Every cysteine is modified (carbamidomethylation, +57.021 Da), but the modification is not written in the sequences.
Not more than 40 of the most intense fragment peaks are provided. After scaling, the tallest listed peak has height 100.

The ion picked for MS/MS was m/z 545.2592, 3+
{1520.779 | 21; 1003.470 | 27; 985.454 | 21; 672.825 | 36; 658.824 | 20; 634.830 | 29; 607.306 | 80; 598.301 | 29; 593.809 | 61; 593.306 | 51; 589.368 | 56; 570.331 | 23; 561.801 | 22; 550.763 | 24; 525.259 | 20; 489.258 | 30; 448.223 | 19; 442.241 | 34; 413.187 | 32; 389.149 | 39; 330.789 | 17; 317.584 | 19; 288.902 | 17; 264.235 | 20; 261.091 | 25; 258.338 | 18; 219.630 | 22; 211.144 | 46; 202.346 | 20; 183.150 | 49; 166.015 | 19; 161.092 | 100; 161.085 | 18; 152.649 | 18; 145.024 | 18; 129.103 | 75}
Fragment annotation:
| m/z | ion |
|---|---|
| 161.092 | y2 +AA |
| 442.241 | b4 |
| 570.331 | b5 +K |
| 1003.470 | b9 |
| 550.763 | b10^2 +P |
| 607.306 | b11^2 +L |
| 672.825 | b12^2 +M |
| 985.454 | b9-H2O |
| 598.301 | b11-H2O^2 |
Proposed sequence: DRGIKGDCTPLMEAA 99%
Theoretical neutral mass: 1632.7600 Da
Matched intensity: 32%
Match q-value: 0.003
Protein match: Ankyrin repeat domain-containing protein 17 isoform X1 (LOC113496677, A0A7E5VUF2)
Position in protein: 257-271
Organism: Trichoplusia ni
Observed mass: 1632.756 Da
Peptide ends: one end was not made by the enzyme

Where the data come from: The biological source of the sample is Trichoplusia ni. Recorded for this sample: strain: High Five cells; material: purified recombinant human UBR4/KCMF1/CALM1 complex with copurified insect proteins; extract: HisTrap affinity and size-exclusion purification. The protein sample was treated with Asp-N for digestion. MS instrument: Orbitrap Exploris 480 | fragmentation: HCD.